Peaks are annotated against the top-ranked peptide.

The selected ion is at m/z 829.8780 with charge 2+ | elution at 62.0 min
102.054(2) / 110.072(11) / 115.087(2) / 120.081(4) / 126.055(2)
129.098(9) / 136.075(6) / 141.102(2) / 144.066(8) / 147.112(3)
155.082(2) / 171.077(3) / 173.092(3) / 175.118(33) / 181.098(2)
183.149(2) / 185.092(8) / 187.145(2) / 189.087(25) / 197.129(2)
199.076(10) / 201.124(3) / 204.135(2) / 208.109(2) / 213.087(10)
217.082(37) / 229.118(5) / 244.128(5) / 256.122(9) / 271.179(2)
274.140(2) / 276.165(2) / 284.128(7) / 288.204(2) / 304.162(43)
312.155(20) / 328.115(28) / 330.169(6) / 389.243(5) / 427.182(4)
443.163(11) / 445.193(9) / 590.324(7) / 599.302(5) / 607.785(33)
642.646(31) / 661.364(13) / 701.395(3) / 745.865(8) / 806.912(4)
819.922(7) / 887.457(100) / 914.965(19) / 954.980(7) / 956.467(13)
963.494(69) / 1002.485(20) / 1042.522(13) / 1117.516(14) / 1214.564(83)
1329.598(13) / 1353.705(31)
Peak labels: 102.054 [imm(E)], 175.118 [y1], 185.092 [int(DP-CO)], 189.087 [a2], 201.124 [int(LD-CO)], 213.087 [int(DP)], 217.082 [b2], 229.118 [int(LD)], 271.179 [y2-NH3], 288.204 [y2], 312.155 [b3-H2O], 328.115 [int(DPD)], 330.169 [b3], 427.182 [b4-H2O], 445.193 [b4], 590.324 [y5], 607.785 [y11^2+], 661.364 [y6], 887.457 [y8], 1002.485 [y9], 1117.516 [y10], 1214.564 [y11], 1329.598 [y12]
Putative peptide: DTLDPDDPEANSTIR (99%)
PTMs: none | Formula: C67H107N19O30 | Explained intensity: 56% | Bonds covered: 10 of 14 | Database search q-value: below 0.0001 | Organism: Gallus gallus | Order taken from the database: D1-T2, P8-E9, N11-T13

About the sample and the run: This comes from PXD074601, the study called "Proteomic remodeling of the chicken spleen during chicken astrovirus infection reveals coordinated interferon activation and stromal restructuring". organism=Gallus gallus. Recorded for this sample: strain: specific-pathogen-free White Leghorn; material: spleen; time: 4 days post-infection. Enzyme used for proteolysis: trypsin. Source instrument: Q Exactive.